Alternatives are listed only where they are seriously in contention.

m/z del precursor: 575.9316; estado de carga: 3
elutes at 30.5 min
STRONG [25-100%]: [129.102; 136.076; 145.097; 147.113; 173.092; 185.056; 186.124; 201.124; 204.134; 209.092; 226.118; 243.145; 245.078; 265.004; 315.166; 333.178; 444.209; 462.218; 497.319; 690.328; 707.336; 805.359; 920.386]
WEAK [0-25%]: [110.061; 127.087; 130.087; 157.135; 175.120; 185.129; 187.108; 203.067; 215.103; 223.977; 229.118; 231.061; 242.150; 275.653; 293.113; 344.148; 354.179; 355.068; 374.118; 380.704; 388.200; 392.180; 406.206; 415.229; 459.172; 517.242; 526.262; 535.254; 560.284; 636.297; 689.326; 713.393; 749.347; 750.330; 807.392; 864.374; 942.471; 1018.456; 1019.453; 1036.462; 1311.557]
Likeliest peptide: ATNKYEVDDIDEEGK (prob. 99%)
Mods: none; Calculated monoisotopic mass: 1724.7741 Da; Matched intensity: 72%; Bond coverage: 10 of 14; Organism: Homo sapiens; Measured neutral mass: 1724.773 Da
Identified fragments:
129.10  y1-H2O
130.09  y1-NH3
136.08  immonium Y
145.10  a2
147.11  y1
173.09  b2
186.12  y2-H2O
187.11  y2-NH3
201.12  int. EV-CO
203.07  int. DD-CO
204.13  y2
215.10  int. VD
229.12  int. EV
231.06  int. DD
243.15  int. NK
245.08  int. DE
293.11  int. YE
315.17  y3-H2O
333.18  y3
344.15  int. EVD
374.12  int. DEE
392.18  int. YEV
406.21  int. NKY
415.23  b4
444.21  y4-H2O
459.17  int. EVDD
462.22  y4
535.25  int. NKYE
560.28  b5-H2O
689.33  b6-H2O
690.33  y6
707.34  b6
805.36  y7
920.39  y8
1018.46  b9-H2O
1019.45  y9
1036.46  b9
1311.56  y11

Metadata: Sample source (organism): Homo sapiens. Spectra were acquired by HCD fragmentation.